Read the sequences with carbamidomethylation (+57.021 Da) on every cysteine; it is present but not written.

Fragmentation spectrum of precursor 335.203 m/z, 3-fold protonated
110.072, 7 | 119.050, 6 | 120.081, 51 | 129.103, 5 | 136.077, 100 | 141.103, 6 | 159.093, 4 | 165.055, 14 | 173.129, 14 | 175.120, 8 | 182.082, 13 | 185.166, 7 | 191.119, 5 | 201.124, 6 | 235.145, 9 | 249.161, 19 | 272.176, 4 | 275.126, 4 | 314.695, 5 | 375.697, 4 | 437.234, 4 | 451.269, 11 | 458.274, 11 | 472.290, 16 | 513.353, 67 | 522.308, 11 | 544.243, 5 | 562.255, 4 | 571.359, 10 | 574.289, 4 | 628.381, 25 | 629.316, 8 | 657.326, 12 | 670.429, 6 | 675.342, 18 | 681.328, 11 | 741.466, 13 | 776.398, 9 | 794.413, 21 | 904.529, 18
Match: VYIDPLKR
Probability: 99%
Mods: none; Share of listed intensity explained: 43%; Cleavages seen: 5 of 7; Organism: Homo sapiens; Residues whose order the peaks leave open: P5-K7
Explained peaks: 136.077 = Imm-Y | 175.120 = y1 | 235.145 = a2 | 314.695 = y5++ | 513.353 = y4 | 628.381 = y5 | 741.466 = y6 | 904.529 = y7

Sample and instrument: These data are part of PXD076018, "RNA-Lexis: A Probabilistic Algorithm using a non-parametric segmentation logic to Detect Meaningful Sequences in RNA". The sample was taken from Homo sapiens. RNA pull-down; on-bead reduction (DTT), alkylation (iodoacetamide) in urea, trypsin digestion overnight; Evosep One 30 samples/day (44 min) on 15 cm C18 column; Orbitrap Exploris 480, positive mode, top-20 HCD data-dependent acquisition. Digestion protease: trypsin. Data acquired on Orbitrap Exploris 480. Fragments with a clear isotope pattern were recalculated as singly charged ions.